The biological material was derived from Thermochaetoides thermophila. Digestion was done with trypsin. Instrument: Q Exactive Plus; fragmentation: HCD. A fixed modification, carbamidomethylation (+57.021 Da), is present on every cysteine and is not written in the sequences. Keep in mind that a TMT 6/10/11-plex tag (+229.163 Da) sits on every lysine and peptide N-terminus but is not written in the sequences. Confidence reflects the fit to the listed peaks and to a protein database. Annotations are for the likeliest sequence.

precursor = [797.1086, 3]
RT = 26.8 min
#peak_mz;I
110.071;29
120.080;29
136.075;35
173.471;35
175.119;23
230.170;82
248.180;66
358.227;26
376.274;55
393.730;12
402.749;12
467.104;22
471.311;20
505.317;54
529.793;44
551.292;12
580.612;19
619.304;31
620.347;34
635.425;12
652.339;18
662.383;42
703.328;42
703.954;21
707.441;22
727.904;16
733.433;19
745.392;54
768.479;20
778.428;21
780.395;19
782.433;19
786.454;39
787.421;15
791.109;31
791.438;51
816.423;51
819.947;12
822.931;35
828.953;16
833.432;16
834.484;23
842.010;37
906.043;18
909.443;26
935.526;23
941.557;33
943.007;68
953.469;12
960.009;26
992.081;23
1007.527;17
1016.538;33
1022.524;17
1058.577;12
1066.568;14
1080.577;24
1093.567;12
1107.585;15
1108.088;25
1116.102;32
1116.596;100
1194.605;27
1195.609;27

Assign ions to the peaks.
y1 +K 376.274
y2 +E 505.317
y3 +D 620.347
y4 +L 733.433
y5 +T 834.484
y6 +T 935.526
y7 +M 1066.568
y8 +E 1195.609
y12^2 833.432
y14^2 +PR 960.009
y15^2 +L 1016.538
b1 +Q 358.227
b2 +L 471.311
b9^2 662.383
b10^2 +M 727.904
b11^2 +T 778.428
b12^2 +T 828.953
b14^2 +LD 943.007
b15^2 +E 1007.527
b4-17 707.441
b5-17^2 402.749
b12-18^2 819.947
prec-18^3 791.109
prec-17^3 791.438
imm Y 136.075
tag ion 230.170

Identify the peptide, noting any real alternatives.
QLPRPPYLEMTTLDEK
Confidence in the match: confident, 99%
Runners-up: none found

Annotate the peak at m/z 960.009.
m/z 960.009 is identified as y14^2, representing the last 14 residues (PRPPYLEMTTLDEK), charge 2+.

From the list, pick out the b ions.
b1, b2, b9, b10, b11, b12, b14 and b15.

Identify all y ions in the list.
y1, y2, y3, y4, y5, y6, y7, y8, y12, y14 and y15.